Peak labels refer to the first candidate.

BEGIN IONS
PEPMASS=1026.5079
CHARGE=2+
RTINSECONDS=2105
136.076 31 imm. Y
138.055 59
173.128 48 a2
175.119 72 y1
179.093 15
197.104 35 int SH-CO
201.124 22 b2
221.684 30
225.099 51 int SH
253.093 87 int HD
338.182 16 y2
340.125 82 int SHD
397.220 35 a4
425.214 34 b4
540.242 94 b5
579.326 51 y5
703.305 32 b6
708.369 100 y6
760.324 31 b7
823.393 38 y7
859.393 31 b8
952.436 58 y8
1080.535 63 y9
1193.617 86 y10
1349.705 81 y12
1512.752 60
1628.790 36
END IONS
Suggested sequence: SLSHDYGVLKEDEGIAYR
Certainty: near certain
Mods: none | Molecular formula: C90H138N24O31 | Monoisotopic mass: 2050.9960 Da | Explained intensity: 85% | Observed mass: 2051.001 Da

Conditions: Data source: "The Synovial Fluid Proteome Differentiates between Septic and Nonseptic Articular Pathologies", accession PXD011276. The sample material stems from Equus caballus. Protein digestion was performed with trypsin. The peptides were measured on Q Exactive.